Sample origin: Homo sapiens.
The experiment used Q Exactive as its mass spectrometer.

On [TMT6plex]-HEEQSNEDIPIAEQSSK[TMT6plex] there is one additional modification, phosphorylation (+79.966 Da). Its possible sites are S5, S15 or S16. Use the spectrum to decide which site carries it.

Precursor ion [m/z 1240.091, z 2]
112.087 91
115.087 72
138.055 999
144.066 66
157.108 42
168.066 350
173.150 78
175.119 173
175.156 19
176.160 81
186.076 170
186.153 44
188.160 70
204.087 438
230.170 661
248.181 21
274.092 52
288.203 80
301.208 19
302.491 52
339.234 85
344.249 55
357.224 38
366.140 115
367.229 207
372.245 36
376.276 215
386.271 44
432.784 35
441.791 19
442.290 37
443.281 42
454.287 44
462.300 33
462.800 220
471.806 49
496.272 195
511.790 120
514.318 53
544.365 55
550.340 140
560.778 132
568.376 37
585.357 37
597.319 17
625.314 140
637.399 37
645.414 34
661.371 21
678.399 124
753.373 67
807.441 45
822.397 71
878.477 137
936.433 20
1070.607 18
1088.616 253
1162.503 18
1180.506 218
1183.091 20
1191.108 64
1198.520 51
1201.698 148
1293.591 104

The signal assigned to y3 at 550.340, y8 at 1088.616 and y9 at 1201.698 is compatible with S5 and not with S15. Checked against y3 at 550.340, y8 at 1088.616 and y9 at 1201.698: S5 fits, no fit for S16. Modified at S5: [TMT6plex]-HEEQS[Phospho]NEDIPIAEQSSK[TMT6plex].

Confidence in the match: secure
Peak assignments:
cleaved tag 230.170
a1 339.234
b1 367.229
y1 376.276
b2 496.272
y3 550.340
a3 597.319
b3 625.314
y4-NH3 661.371
y4 678.399
b4 753.373
y5 807.441
b5-H3PO4 822.397
y6 878.477
b6-H3PO4 936.433
y8-H2O 1070.607
y8 1088.616
b8-H3PO4 1180.506
prec-H3PO4(2+) 1191.108
y9 1201.698
b9-H3PO4 1293.591